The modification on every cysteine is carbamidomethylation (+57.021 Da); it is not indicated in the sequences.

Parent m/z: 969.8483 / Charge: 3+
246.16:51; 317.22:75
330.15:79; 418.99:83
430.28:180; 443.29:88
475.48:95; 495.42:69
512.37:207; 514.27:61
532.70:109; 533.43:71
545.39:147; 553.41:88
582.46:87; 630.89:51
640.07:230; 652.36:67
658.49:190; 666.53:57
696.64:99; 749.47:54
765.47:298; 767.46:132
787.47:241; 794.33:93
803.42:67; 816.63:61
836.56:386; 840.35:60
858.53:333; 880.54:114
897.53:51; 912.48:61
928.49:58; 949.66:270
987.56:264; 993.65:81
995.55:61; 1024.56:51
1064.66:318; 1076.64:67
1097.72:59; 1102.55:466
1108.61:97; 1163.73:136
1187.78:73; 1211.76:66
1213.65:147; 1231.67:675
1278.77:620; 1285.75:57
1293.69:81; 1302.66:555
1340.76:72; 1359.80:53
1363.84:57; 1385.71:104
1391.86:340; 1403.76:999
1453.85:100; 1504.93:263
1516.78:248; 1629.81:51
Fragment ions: 1403.76 -> y13+; 1231.67 -> y11+; 1278.77 -> b13+; 1302.66 -> y12+; 1102.55 -> y10+; 836.56 -> b9+; 1391.86 -> b14+; 858.53 -> y8+; 1064.66 -> b11+; 765.47 -> b8+; 949.66 -> b10+; 987.56 -> y9+; 1504.93 -> b15+; 1516.78 -> y14+; 787.47 -> y7+; 640.07 -> b13++; 512.37 -> b5+; 658.49 -> y6+; 430.28 -> y4+; 545.39 -> y5+; 1213.65 -> y11-H2O+; 1163.73 -> b12+; 1385.71 -> y13-H2O+; 696.64 -> b14++; 475.48 -> b10++; 582.46 -> b12++; 418.99 -> b9++; 317.22 -> y3+; 495.42 -> b5-NH3+; 803.42 -> b16++; 666.53 -> b7+; 246.16 -> y2+; 1629.81 -> y15+
Proposed peptides:
  KGVNLPGVAIDVDLITAEDEAELDLAAR [99%]
Calculated mass: 2906.5237 Da
Precursor mass error: -0.2 ppm
Neutral mass: 2906.523 Da
Order not shown by the fragments: K1-L5, P6-G7, A27-R28

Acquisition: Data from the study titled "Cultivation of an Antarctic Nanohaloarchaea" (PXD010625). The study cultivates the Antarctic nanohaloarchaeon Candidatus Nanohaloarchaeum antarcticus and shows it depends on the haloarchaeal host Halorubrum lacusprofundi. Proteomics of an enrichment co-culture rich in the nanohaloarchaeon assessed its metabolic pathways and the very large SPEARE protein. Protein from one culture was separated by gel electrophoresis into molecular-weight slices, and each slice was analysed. Peptides were generated by digestion with trypsin. The experiment used Orbitrap Fusion Lumos as its mass spectrometer. Fragment m/z values are accurate only to about 0.5.